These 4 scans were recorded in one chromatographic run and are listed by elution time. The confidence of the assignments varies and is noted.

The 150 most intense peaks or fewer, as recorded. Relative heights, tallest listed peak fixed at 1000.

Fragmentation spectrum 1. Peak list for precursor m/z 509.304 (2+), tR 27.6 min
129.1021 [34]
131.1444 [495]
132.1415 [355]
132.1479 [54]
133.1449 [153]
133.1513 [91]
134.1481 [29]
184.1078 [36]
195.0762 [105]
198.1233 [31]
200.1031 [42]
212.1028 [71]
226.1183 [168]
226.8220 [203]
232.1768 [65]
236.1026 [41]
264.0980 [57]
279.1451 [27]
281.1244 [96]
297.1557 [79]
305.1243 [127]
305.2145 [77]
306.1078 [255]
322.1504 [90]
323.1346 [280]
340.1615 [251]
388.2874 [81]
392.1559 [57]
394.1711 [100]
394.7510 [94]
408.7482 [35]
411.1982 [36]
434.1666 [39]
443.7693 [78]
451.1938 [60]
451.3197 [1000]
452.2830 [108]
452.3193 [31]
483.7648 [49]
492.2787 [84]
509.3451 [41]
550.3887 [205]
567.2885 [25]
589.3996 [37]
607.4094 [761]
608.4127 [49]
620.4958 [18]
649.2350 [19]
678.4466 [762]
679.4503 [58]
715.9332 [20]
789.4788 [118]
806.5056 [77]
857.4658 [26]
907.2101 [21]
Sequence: NPQAGVK(tmtpro)
ID confidence: very strong, 99%
Competing matches: none
Fragment annotation: y1 451.3197, y2 550.3887, y3 607.4094, y4 678.4466, y5 806.5056, y6^2 452.2830, b2 212.1028, b3 340.1615, b4 411.1982, b6 567.2885, y3-H2O 589.3996, y5-NH3 789.4788, y6-NH3^2 443.7693, b2-NH3 195.0762, b3-H2O 322.1504, b3-NH3 323.1346, b4-NH3 394.1711, b5-NH3 451.1938, a2 184.1078, internal PQ-CO 198.1233, internal QA 200.1031, internal PQ 226.1183, internal PQA 297.1557, whole tag 305.2145, reporter 131.1444, reporter 132.1415, reporter 132.1479, reporter 133.1449, reporter 133.1513, reporter 134.1481, y1 isotope 452.3193, y3 isotope 608.4127, y4 isotope 679.4503

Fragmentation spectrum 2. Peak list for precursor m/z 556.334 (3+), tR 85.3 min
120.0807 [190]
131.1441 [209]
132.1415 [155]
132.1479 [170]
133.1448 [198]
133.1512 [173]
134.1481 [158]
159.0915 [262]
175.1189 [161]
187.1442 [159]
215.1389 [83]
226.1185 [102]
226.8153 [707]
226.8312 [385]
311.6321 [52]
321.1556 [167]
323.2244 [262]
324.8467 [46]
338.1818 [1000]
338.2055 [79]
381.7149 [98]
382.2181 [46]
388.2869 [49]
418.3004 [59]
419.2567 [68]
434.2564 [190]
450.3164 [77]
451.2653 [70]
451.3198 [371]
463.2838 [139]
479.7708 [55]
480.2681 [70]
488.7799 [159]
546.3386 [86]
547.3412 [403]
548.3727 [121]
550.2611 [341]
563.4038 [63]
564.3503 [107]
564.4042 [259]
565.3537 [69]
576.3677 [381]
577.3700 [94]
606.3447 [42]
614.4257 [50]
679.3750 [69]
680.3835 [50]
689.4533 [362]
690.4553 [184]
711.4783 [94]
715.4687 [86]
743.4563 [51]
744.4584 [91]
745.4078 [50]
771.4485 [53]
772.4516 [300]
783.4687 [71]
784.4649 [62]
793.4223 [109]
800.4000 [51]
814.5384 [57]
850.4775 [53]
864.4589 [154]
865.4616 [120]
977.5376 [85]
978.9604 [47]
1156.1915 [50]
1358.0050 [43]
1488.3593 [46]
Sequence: (tmtpro)-TGILIANDLLYR isolated at M+1
ID confidence: weak, 50%
Competing matches: (tmtpro)-TGILIANDILYR isolated at M+1, weak, 50%
Fragment annotation (top candidate): y1 175.1189, y2 338.1818, y3 451.2653, y4 564.3503, y5 679.3750, y6 793.4223, y7 864.4589, y8 977.5376, b2 463.2838, b3 576.3677, b4 689.4533, y2-NH3 321.1556, y4-H2O 546.3386, y8-H2O^2 480.2681, a3 548.3727, reporter 131.1441, reporter 132.1415, reporter 132.1479, reporter 133.1448, reporter 133.1512, reporter 134.1481, y4-H2O isotope 547.3412, y4 isotope 565.3537, b3 isotope 577.3700, y5 isotope 680.3835, b4 isotope 690.4553, y7 isotope 865.4616

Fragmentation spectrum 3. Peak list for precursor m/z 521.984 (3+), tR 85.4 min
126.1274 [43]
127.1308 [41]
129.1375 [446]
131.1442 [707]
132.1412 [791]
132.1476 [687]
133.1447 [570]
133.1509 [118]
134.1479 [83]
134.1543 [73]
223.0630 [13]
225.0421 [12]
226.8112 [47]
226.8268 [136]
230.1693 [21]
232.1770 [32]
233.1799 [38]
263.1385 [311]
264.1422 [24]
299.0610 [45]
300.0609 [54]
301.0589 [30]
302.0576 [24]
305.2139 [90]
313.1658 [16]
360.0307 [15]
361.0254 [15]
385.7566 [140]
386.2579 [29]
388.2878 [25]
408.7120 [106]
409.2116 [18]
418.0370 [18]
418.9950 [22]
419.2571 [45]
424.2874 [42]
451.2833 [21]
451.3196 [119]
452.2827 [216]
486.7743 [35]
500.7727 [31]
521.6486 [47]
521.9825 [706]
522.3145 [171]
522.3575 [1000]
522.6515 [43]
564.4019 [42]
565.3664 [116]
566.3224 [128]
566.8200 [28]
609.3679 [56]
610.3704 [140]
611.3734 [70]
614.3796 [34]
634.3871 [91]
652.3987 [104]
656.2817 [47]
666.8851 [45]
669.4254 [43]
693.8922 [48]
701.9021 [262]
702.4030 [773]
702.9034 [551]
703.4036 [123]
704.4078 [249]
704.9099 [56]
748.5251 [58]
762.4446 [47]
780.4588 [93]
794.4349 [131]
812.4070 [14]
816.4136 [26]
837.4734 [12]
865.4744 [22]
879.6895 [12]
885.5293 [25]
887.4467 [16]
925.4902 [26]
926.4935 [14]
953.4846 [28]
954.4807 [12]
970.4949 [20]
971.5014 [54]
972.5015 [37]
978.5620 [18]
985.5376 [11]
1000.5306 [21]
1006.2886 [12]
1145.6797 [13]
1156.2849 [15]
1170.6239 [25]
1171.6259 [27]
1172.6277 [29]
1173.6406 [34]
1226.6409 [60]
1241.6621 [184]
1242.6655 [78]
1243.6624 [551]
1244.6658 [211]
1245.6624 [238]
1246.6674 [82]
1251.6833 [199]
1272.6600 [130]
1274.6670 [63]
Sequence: (tmtpro)-NFIDAIIK(tmtpro) plus a sodium ion in place of a proton (+21.982 Da), site not determined
ID confidence: weak, 40%
Competing matches: none
Fragment annotation: y1 451.3196, y2 564.4019, y4 748.5251, y5 885.5293, y7 1145.6797, b1 419.2571, b2 566.3224, b4 816.4136, b5 887.4467, b6 1000.5306, precursor^3 521.9825, whole tag 305.2139, reporter 126.1274, reporter 127.1308, reporter 129.1375, reporter 131.1442, reporter 132.1412, reporter 132.1476, reporter 133.1447, reporter 133.1509, reporter 134.1479, reporter 134.1543, precursor^3 isotope 522.3145, precursor^3 2nd isotope 522.6515

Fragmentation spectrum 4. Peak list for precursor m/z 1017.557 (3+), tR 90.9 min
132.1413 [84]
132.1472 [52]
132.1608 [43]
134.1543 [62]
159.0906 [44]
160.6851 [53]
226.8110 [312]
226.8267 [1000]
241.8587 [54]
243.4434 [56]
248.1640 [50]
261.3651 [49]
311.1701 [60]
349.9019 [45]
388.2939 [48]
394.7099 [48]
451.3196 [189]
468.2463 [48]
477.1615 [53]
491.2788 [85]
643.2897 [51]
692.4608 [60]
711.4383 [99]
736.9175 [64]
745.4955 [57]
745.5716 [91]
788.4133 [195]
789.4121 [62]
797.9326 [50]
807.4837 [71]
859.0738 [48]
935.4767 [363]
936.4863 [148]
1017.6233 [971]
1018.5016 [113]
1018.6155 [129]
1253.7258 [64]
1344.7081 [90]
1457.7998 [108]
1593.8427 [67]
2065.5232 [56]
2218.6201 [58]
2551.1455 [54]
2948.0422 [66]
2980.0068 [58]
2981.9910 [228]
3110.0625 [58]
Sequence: (tmtpro)-GQ(deam)PAEFPVGGVIPGWTEALQLM(ox)K(tmtpro)
ID confidence: strong, 85%
Competing matches: none
Fragment annotation: y1 451.3196, y3 711.4383, y11 1593.8427, b2 491.2788, b5 788.4133, b6 935.4767, b11 1344.7081, b12 1457.7998, internal PVGG 311.1701, W immonium 159.0906, reporter 132.1413, reporter 132.1472, reporter 134.1543, b5 isotope 789.4121, b6 isotope 936.4863

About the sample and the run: The digestion used trypsin. Run on Orbitrap Fusion Lumos.